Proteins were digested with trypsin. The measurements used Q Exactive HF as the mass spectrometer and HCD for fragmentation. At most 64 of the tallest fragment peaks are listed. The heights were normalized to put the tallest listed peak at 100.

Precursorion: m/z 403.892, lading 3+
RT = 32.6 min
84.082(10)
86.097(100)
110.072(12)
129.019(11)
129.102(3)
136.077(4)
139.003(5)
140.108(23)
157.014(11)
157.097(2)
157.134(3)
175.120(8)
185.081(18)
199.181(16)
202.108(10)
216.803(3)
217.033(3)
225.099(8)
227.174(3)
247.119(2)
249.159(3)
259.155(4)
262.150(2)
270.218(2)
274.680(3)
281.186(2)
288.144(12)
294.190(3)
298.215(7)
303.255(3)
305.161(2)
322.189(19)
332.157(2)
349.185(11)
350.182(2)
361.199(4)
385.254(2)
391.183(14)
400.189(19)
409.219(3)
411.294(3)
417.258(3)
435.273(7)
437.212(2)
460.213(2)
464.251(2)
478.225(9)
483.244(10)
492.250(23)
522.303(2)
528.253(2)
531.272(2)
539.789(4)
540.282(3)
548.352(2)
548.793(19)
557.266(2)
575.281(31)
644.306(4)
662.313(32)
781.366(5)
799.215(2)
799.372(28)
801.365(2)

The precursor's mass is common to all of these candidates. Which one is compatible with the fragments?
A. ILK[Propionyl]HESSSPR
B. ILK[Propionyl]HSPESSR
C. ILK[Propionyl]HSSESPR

Answer: B (ILK[Propionyl]HSPESSR). b and y ions matched in the spectrum: 10 for A, 15 for B and 12 for C.

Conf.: high, 90%
Labelled peaks:
86.097	imm(L/I)
110.072	imm(H)
175.120	y1+
199.181	a2+
225.099	internal HS
227.174	b2+
262.150	y2+
270.218	internal LK[Propionyl]-CO
274.680	b4++
288.144	y5++
294.190	internal K[Propionyl]H-CO
298.215	internal LK[Propionyl]
322.189	internal K[Propionyl]H
332.157	y3-NH3+
349.185	y3+
391.183	y7-H2O++
400.189	y7++
409.219	internal K[Propionyl]HS
411.294	b3+
435.273	internal LK[Propionyl]H
460.213	y4-H2O+
478.225	y4+
483.244	y8-H2O++
492.250	y8++
522.303	internal LK[Propionyl]HS
539.789	y9-H2O++
540.282	y9-NH3++
548.352	b4+
548.793	y9++
557.266	y5-H2O+
575.281	y5+
644.306	y6-H2O+
662.313	y6+
781.366	y7-H2O+
799.372	y7+